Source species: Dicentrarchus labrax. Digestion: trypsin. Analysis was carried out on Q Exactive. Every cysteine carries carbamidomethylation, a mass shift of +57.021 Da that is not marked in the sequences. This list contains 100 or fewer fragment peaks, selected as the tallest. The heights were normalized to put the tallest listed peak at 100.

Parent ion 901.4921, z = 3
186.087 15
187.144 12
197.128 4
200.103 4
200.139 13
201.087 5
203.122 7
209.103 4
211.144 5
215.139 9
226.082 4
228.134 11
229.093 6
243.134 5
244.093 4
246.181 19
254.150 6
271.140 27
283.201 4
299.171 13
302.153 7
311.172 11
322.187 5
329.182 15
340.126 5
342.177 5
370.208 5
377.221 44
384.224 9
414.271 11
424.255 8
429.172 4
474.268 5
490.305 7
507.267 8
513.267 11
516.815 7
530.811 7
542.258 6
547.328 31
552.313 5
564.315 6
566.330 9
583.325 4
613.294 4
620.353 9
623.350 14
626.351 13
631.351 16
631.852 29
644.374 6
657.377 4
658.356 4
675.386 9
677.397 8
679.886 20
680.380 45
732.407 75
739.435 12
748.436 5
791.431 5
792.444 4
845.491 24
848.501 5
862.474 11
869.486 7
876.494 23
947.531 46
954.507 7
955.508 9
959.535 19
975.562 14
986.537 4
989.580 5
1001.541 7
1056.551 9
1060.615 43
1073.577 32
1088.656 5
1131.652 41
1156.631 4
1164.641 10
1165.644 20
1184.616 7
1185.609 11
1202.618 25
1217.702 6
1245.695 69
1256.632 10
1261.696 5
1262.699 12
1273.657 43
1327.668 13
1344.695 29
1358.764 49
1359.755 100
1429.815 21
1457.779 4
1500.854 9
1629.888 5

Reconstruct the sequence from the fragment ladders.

With m/z 901.4921 and charge 3+, the precursor has a neutral mass of 2701.454 Da.

The y series goes from the C-terminus, and its starting value is water plus a proton (19.018):
y2 246.181: +227.163 = possibly K + V
y3 377.221: +131.040 = M
y4 490.305: +113.084 = L/I
y5 547.328: +57.023 = G
y6 675.386: +128.058 = Q
y7 732.407: +57.021 = G
y8 845.491: +113.084 = L/I
y9 959.535: +114.044 = N
y10 1073.577: +114.042 = N
y11 1202.618: +129.041 = E
y12 1273.657: +71.039 = A
y13 1344.695: +71.038 = A
y14 1457.779: +113.084 = L/I
Mass difference, last y ion to MH+: 1244.68 = a gap that this step does not resolve

b fragments, read from the N-terminus, starting with one proton (1.007):
b 271.140: +270.133 = possibly N + R
b 384.224: +113.084 = L/I
b 513.267: +129.043 = E
b 626.351: +113.084 = L/I
b 739.435: +113.084 = L/I
b 876.494: +137.059 = H
b 947.531: +71.037 = A
b 1060.615: +113.084 = L/I
b 1131.652: +71.037 = A
b 1245.695: +114.043 = N
b 1429.815: +184.120 = possibly A + L/I
b 1500.854: +71.039 = A
b 1629.888: +129.034 = E

Combined: {270.133}LELLHALANLAAENNLGQGLM{227.163}. These steps give only the mass of each gap. I and L are not distinguished.

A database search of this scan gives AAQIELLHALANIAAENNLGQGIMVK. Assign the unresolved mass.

270.133: AAQ, 270.133 by calculation
227.163: VK, 227.163 by calculation
The whole peptide comes to 2701.459 Da, against 2701.454 measured.

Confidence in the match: secure
Matched peaks:
186.087  int. AN
200.103  int. AQ
200.139  int. NI-CO
201.087  int. AE
209.103  int. HA
226.082  int. EN-H2O
228.134  int. NI
229.093  int. NN
243.134  int. IE
244.093  int. EN
246.181  y2+
271.140  b3+
299.171  int. LAN
302.153  int. GIM
322.187  int. LHA
342.177  int. NNL
370.208  int. ALAN
377.221  y3+
384.224  b4+
429.172  int. AENN
474.268  b9++
490.305  y4+
513.267  b5+
530.811  b10++
547.328  y5+
566.330  b11++
623.350  b12++
626.351  b6+
658.356  y6-NH3+
675.386  y6+
679.886  b13++
732.407  y7+
739.435  b7+
845.491  y8+
848.501  a8+
876.494  b8+
947.531  b9+
959.535  y9+
1056.551  y10-NH3+
1060.615  b10+
1073.577  y10+
1131.652  b11+
1184.616  y11-H2O+
1202.618  y11+
1217.702  a12+
1245.695  b12+
1256.632  y12-NH3+
1273.657  y12+
1327.668  y13-NH3+
1344.695  y13+
1429.815  b14+
1457.779  y14+
1500.854  b15+
1629.888  b16+
Probably mixed in: TLGGIPPPIYFGALIDR/2 at m/z 900.51, with b2+ 215.139, b4+ 329.182, y6+ 644.374, y8+ 954.507, y10+ 1164.641, y11+ 1261.696